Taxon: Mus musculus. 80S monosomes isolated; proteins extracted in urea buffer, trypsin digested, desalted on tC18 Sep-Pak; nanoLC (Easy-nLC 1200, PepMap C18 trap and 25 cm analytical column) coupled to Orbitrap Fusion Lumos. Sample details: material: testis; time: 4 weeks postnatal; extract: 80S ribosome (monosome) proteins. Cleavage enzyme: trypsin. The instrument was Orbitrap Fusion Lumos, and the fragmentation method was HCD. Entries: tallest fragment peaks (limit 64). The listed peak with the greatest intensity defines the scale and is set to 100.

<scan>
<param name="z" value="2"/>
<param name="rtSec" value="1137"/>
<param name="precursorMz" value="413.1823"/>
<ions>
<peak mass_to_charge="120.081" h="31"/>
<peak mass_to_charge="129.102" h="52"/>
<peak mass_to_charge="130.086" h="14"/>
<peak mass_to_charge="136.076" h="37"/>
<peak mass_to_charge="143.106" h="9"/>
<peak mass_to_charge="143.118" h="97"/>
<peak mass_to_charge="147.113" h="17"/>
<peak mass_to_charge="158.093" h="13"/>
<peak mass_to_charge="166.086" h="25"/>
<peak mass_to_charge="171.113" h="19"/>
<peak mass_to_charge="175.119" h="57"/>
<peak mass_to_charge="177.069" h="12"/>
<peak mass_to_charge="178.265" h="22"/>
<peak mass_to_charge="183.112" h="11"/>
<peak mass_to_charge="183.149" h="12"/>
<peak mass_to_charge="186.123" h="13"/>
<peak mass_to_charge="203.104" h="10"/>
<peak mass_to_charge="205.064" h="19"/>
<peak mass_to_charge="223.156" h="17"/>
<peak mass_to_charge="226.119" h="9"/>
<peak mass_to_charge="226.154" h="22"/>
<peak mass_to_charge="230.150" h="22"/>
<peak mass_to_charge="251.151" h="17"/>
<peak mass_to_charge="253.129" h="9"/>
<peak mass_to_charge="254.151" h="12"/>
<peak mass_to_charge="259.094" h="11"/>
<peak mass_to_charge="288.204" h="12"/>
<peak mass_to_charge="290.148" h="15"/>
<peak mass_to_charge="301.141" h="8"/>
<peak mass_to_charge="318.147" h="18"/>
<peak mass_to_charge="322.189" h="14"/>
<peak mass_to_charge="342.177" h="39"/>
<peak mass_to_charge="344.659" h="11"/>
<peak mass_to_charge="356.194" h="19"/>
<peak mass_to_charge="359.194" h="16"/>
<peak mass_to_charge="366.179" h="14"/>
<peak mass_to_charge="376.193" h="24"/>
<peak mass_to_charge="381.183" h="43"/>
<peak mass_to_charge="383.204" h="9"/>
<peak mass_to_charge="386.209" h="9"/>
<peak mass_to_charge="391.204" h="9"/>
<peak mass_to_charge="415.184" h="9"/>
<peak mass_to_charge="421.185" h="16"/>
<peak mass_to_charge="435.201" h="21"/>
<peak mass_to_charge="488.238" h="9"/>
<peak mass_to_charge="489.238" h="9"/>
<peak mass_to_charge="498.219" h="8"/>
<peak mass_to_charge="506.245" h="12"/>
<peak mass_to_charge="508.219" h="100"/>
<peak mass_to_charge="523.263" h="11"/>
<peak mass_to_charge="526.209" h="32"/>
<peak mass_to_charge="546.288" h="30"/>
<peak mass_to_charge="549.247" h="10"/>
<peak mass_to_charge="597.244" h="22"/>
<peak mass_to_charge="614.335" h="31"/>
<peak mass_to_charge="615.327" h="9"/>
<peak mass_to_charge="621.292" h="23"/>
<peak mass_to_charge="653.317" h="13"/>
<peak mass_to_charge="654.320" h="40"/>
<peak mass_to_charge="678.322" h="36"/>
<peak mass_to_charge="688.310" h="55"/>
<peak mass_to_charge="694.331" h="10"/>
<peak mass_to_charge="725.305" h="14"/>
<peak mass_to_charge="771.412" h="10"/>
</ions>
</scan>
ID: M[Oxidation]GLSMDR (high)
Modifications: oxidation on M1; Formula: C31H56N10O12S2; Intensity explained: 26%; Backbone bonds with an ion: 6 of 6
Explained peaks: y4 (508.219) | y1 (175.119) | p-CH4SO(2+) (381.183) | y6 (678.322) | y5 (621.292) | b2 (205.064) | b3 (318.147) | y3 (421.185) | y2 (290.148) | y1-NH3 (158.093) | a2 (177.069) | b3-CH4SO (254.151)